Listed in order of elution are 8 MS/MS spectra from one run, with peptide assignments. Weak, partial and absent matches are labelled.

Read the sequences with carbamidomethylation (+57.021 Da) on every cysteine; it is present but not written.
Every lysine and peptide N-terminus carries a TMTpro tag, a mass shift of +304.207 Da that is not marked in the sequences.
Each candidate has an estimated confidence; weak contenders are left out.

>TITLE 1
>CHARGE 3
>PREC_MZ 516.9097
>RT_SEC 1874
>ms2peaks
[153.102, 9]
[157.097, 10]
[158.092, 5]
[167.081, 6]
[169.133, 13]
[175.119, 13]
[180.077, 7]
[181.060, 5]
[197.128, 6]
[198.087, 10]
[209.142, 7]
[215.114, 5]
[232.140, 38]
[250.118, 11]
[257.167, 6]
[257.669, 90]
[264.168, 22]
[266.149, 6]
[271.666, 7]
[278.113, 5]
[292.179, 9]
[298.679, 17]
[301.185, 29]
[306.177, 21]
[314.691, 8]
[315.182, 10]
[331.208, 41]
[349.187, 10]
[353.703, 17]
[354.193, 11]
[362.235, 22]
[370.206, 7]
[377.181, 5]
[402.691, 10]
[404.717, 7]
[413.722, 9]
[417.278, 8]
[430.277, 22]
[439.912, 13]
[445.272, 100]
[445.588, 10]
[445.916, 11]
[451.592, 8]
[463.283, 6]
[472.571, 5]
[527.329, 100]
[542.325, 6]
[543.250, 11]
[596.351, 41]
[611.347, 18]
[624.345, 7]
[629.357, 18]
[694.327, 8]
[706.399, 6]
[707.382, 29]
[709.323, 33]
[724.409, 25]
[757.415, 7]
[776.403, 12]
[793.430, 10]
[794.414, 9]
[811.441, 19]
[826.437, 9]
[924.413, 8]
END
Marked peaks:
157.10  int. VG
158.09  y1-NH3
169.13  int. PV-CO
175.12  y1
197.13  int. PV
215.11  y2-NH3
232.14  y2
264.17  y5(2+)
298.68  y6-H3PO4(2+)
331.21  y3
362.24  b1
402.69  y7-H2O(2+)
430.28  y4
445.27  b2-H3PO4
527.33  y5
542.33  b3-H3PO4
543.25  b2
596.35  y6-H3PO4
629.36  b4-H3PO4
694.33  y6
709.32  b4-H2O
724.41  y7-H3PO4
757.42  b5-H3PO4
811.44  y8-H3PO4
924.41  b6-H3PO4
Candidates, best first:
#1 GT[Phospho]PSQS[Phospho]PVVGR | 99%
Backbone bonds with an ion: 8 of 10 | Protein match: Arf-GAP domain and FG repeat-containing protein 1 (AGFG1, P52594) | Location: 176-186 | Order not shown by the fragments: P3-Q5

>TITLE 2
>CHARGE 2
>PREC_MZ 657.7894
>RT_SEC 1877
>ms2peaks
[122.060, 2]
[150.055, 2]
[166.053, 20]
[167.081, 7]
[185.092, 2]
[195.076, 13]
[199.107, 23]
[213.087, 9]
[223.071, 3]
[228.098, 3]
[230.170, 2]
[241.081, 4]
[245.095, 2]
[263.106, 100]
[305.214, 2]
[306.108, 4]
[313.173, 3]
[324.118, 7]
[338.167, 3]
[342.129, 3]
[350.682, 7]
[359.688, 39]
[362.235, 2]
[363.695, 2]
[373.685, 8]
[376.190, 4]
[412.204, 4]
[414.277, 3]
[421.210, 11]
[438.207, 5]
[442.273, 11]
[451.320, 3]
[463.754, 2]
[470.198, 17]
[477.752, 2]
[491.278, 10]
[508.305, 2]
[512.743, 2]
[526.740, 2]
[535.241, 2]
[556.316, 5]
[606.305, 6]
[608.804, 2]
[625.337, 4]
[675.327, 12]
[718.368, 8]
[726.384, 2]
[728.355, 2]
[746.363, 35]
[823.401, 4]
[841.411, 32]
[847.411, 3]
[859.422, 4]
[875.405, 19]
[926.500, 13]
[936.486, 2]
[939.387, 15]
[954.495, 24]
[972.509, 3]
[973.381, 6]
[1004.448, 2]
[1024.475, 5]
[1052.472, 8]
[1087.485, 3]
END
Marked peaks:
166.05  y1
199.11  y2-CH4SO
245.10  y2-H2O
263.11  y2
305.21  cleaved tag
363.70  b4-H3PO4(2+)
376.19  y3
414.28  a1
421.21  b5-H3PO4(2+)
442.27  b1
470.20  b5(2+)
477.75  b6-H3PO4(2+)
526.74  b6(2+)
556.32  b2
608.80  precursor-H3PO4(2+)
625.34  b3-H3PO4
726.38  b4-H3PO4
841.41  b5-H3PO4
939.39  b5
954.50  b6-H3PO4
1024.48  a6
1052.47  b6
Candidates, best first:
#1 HNS[Phospho]TDLPM[Oxidation] | 95%
Backbone bonds with an ion: 5 of 7 | Protein match: Fibroblast growth factor receptor substrate 2 (FRS2, Q8WU20) | Location: 501-508 | Order not shown by the fragments: S3-D5

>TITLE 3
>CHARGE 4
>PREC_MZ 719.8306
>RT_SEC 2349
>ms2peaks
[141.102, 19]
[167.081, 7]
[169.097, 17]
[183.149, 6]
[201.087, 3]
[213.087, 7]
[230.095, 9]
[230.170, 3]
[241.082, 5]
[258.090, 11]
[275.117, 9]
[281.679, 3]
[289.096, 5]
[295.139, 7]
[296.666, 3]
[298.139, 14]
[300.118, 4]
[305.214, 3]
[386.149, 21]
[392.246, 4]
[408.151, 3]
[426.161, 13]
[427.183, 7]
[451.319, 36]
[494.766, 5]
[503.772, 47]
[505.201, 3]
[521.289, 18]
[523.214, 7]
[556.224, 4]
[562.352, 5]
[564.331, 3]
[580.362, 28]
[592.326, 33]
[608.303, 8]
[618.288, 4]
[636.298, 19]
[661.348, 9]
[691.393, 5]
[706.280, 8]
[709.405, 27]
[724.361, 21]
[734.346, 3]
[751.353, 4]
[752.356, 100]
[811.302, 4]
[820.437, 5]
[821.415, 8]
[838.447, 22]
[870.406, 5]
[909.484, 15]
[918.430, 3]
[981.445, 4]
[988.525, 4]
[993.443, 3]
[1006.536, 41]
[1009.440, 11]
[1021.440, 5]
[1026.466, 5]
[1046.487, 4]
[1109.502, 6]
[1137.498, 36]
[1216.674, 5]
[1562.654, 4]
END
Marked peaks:
141.10  int. PA-CO
169.10  int. PA
201.09  int. EA
213.09  int. PD
230.10  int. CP-CO
258.09  int. CP
281.68  y2-H2O(2+)
289.10  int. CQ
298.14  int. PAE
300.12  int. PDS
305.21  cleaved tag
386.15  int. PCQ
392.25  b1
427.18  int. PAEE
451.32  y1
494.77  y6-H2O(2+)
503.77  y6(2+)
521.29  b2
556.22  int. PAEEE
562.35  y2-H2O
564.33  a3
580.36  y2
592.33  b3
691.39  y3-H2O
709.41  y3
724.36  a4
734.35  b4-H2O
752.36  b4
820.44  y4-H2O
821.42  y4-NH3
838.45  y4
870.41  y13(2+)
909.48  y5
981.45  a6
988.53  y6-H2O
1006.54  y6
1009.44  b6
1109.50  a7
1137.50  b7
1216.67  y8
1562.65  b12-H3PO4
Candidates, best first:
#1 SEACPCQPDSGS[Phospho]PLPAEEEK | 75%
#2 SEACPCQPDS[Phospho]GSPLPAEEEK | 25%
Protein match: Protein scribble homolog (SCRIB, Q14160) | Location: 493-512

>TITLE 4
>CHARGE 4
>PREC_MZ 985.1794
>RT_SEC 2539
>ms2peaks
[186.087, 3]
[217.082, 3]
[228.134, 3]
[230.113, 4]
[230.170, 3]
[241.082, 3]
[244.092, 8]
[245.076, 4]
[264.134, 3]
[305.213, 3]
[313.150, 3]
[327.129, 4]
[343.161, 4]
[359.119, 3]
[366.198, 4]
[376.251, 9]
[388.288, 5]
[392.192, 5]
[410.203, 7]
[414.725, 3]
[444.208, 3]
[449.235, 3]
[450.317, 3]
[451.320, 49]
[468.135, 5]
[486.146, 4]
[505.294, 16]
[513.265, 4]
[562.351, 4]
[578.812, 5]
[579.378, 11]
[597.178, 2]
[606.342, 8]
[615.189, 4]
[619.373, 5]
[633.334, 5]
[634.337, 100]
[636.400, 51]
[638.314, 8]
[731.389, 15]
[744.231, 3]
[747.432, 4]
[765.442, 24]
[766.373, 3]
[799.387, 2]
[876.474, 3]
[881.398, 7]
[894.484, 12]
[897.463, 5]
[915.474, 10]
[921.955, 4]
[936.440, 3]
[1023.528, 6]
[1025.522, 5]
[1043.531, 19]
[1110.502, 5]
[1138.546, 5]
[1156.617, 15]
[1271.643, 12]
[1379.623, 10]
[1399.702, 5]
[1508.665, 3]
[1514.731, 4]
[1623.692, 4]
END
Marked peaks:
186.09  int. GQ
217.08  int. DT
228.13  int. QV
230.11  int. TQ
244.09  int. DQ
245.08  int. DE
305.21  cleaved tag
313.15  int. PSQ
343.16  int. VQD
359.12  int. DQD
376.25  b1
410.20  int. PPSQ
444.21  int. SQLD
451.32  y1
505.29  b2
562.35  y2-NH3
579.38  y2
606.34  a3
619.37  y3-NH3
634.34  b3
636.40  y3
638.31  int. PPSQLD
731.39  b4
747.43  y4-H2O
765.44  y4
876.47  y5-H2O
894.48  y5
897.46  b6-H2O
915.47  b6
1023.53  y6
1025.52  b7-H2O
1043.53  b7
1138.55  y7
1156.62  b8
1271.64  b9
1379.62  y10-H3PO4
1399.70  b10
1508.67  y11-H3PO4
1514.73  b11
1623.69  y12-H3PO4
Candidates, best first:
#1 AEEPPSQLDQDTQVQDMDEGS[Phospho]DDEEEGQK | 95%
Backbone bonds with an ion: 17 of 28 | Protein match: Splicing factor 3A subunit 1 (SF3A1, Q15459) | Location: 339-367 | Order not shown by the fragments: P5-S6, T12-D22

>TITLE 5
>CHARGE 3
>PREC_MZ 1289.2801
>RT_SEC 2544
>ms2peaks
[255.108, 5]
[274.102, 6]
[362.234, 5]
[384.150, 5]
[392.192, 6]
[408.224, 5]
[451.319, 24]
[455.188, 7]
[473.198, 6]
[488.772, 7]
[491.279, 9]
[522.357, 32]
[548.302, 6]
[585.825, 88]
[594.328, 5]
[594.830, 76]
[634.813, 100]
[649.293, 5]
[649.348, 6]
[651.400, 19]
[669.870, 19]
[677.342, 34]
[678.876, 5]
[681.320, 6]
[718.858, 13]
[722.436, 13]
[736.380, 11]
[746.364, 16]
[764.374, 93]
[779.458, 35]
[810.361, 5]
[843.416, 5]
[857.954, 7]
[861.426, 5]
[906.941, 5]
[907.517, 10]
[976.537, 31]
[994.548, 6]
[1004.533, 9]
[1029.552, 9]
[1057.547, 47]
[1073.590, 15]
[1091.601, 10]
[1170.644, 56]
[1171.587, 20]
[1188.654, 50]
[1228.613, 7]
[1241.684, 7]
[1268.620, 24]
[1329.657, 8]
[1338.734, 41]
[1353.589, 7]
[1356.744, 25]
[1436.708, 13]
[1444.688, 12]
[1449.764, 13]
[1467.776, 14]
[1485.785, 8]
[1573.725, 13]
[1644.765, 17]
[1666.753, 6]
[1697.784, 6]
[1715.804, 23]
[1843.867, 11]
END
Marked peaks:
274.10  int. GES
362.23  b1
408.22  int. PPVN
451.32  y1
488.77  y7-H3PO4(2+)
491.28  b2
522.36  y2
548.30  b3
585.83  y9-H3PO4(2+)
634.81  y9(2+)
649.35  a4
651.40  y3
669.87  y11-H3PO4(2+)
677.34  b4
718.86  y11(2+)
722.44  y4
736.38  a5
746.36  b5-H2O
764.37  b5
779.46  y5
843.42  b6-H2O
861.43  b6
907.52  y6
976.54  y7-H3PO4
1029.55  a8
1057.55  b8
1073.59  y8-H3PO4
1170.64  y9-H3PO4
1171.59  b9
1228.61  b10
1241.68  y10-H3PO4
1268.62  y9
1329.66  b11
1338.73  y11-H3PO4
1436.71  y11
1444.69  b12
1467.78  y12-H3PO4
1573.73  b13
1644.77  b14
1697.78  b15-H2O
1715.80  b15
1843.87  b17
Candidates, best first:
#1 GEGESPPVNGTDEAAGATGDAIEPAPPS[Phospho]QGAEAK | 98%
Backbone bonds with an ion: 23 of 33 | Protein match: MARCKS-related protein (MARCKSL1, P49006) | Location: 44-77 | Order not shown by the fragments: P7-V8, G16-A17, T18-E23, P24-A25, P26-S28

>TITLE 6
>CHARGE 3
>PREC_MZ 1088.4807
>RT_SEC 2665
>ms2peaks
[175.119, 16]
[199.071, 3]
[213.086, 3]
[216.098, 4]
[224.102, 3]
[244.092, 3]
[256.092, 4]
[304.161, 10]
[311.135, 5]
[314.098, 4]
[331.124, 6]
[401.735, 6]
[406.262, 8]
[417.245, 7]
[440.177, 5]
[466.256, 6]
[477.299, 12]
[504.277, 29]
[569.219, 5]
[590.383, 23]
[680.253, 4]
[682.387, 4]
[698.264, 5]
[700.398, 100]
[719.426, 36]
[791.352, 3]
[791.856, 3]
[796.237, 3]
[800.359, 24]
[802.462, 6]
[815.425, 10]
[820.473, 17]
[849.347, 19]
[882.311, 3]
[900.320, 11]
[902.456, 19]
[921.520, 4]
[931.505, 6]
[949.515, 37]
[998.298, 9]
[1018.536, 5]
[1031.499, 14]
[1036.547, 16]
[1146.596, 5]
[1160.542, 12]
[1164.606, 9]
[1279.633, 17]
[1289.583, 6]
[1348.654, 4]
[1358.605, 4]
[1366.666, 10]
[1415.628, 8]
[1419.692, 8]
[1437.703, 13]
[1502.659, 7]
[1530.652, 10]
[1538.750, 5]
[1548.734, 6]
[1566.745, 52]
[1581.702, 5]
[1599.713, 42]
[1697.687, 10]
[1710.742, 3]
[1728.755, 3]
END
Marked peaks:
175.12  y1
213.09  int. DP
216.10  int. SQ
244.09  int. QD
304.16  y2
331.12  int. SQD
406.26  b1
417.25  y3
477.30  b2
504.28  y4
590.38  b3
682.39  y6-H2O
700.40  y6
719.43  b4
800.36  y15-H3PO4(2+)
802.46  b5-H2O
815.43  y7
820.47  b5
849.35  y15(2+)
902.46  y8
921.52  a6
931.51  b6-H2O
949.52  b6
1018.54  b7-H2O
1031.50  y9
1036.55  b7
1146.60  b8-H2O
1160.54  y10
1164.61  b8
1279.63  b9
1289.58  y11
1348.65  b10-H2O
1358.61  y12-H3PO4
1366.67  b10
1415.63  y13-H3PO4
1419.69  b11-H2O
1437.70  b11
1502.66  y14-H3PO4
1538.75  a12
1548.73  b12-H2O
1566.75  b12
1599.71  y15-H3PO4
1697.69  y15
1728.76  y16-H3PO4
Candidates, best first:
#1 TALETESQDSAEPSGS[Phospho]EEESDPVSLER | 98%
Backbone bonds with an ion: 22 of 26 | Protein match: Nestin (NES, P48681) | Location: 1483-1509 | Order not shown by the fragments: P13-S16, P22-V23

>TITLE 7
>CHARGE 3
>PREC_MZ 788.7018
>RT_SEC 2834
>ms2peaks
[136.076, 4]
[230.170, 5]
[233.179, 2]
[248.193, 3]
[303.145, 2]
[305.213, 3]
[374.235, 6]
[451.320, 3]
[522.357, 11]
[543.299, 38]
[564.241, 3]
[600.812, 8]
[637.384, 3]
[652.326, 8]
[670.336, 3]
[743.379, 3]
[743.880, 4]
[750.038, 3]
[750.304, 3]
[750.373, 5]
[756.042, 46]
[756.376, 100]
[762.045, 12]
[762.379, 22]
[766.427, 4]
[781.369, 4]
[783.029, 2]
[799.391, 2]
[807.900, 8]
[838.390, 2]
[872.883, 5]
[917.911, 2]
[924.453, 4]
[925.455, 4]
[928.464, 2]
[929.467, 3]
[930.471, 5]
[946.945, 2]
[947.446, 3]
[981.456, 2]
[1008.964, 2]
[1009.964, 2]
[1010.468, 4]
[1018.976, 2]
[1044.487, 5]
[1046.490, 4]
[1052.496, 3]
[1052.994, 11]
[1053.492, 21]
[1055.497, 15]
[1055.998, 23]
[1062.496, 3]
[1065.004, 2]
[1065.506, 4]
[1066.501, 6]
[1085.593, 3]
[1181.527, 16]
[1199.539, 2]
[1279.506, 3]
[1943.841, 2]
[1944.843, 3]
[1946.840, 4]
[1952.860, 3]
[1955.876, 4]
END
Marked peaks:
136.08  immonium Y
305.21  cleaved tag
451.32  y1
522.36  y2
543.30  y6(2+)
564.24  int. DYRE
600.81  y7(2+)
637.38  y3
652.33  b3-H3PO4
743.38  y10(2+)
743.88  y10(2+) isotope
750.30  b3
756.04  precursor-H3PO4(3+)
756.38  precursor-H3PO4(3+) isotope
766.43  y4
781.37  b4-H3PO4
783.03  precursor-NH3(3+)
799.39  y11-NH3(2+)
807.90  y11(2+)
838.39  b5-H3PO4
872.88  b12-H3PO4(2+)
946.95  y13(2+)
947.45  y13(2+) isotope
1066.50  b7-H3PO4
1085.59  y6
1181.53  b8-H3PO4
1279.51  b8
Candidates, best first:
#1 S[Phospho]YDEGLDDYREDAK | 99%
Backbone bonds with an ion: 9 of 13 | Protein match: Rho GTPase-activating protein 21 (ARHGAP21, Q5T5U3) | Location: 881-894 | Order not shown by the fragments: Y2-D3, G5-D7, Y9-R10

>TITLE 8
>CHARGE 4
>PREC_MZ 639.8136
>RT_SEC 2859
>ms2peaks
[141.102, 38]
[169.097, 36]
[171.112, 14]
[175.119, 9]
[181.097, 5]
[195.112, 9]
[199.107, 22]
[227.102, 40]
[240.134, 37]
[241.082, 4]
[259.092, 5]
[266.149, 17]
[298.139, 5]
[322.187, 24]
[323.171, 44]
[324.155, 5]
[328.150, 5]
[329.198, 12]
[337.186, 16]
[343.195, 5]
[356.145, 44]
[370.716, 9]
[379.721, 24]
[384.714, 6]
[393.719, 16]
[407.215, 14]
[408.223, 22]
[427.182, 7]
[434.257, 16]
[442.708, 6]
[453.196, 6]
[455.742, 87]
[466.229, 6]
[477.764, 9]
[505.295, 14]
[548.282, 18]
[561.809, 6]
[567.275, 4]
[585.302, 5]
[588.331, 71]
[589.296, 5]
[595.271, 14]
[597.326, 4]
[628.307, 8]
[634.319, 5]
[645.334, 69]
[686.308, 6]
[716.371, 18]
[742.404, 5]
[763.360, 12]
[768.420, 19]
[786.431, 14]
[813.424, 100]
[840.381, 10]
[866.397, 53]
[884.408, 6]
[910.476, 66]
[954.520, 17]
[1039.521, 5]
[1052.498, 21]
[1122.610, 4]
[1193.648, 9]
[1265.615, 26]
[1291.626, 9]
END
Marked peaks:
141.10  int. PA-CO
169.10  int. PA
171.11  int. PT-CO
175.12  y1
181.10  int. PT-H2O
195.11  int. PP
199.11  int. PT
227.10  int. PE
240.13  int. APA
241.08  int. EE-H2O
259.09  int. EE
266.15  int. PAP
298.14  int. APE
322.19  y2
323.17  y5(2+)
324.16  int. EPP
337.19  int. PAPA
356.15  int. PEE
407.22  y7(2+)
408.22  int. PAPAA
427.18  int. APEE
434.26  b1
453.20  int. PEEP
455.74  y8(2+)
466.23  int. PAAPE
505.30  b2
548.28  y4
588.33  b3-H3PO4
589.30  int. PPAPPE
595.27  int. PAAPEE
628.31  y5-NH3
645.33  y5
686.31  b3
716.37  y6
786.43  b5-H3PO4
813.42  y7
866.40  b5-H2O
884.41  b5
910.48  y8
954.52  b7-H3PO4
1039.52  y9
1052.50  b7
1122.61  b9-H3PO4
1193.65  b10-H3PO4
1265.62  y11
1291.63  b10
Candidates, best first:
#1 EAT[Phospho]PTPAPAAPEEPPAPPEFR | 99%
Backbone bonds with an ion: 14 of 20 | Protein match: Zinc finger protein 219 (ZNF219, Q9P2Y4) | Location: 255-275 | Order not shown by the fragments: P4-T5, P6-A7, P8-A10, P11-E12, P18-E19

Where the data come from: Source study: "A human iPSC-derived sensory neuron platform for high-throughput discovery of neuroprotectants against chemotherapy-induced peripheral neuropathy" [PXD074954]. This sample is of Homo sapiens origin. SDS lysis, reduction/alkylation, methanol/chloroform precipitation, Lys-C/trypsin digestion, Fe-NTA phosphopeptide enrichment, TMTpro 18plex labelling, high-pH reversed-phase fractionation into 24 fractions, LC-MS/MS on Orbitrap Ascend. Sample details: run type: fraction series; extract: Fe-NTA phosphopeptide enrichment; fraction: 17. The peptides come from proteins digested with trypsin. MS2 spectra: HCD, acquired on Orbitrap Ascend.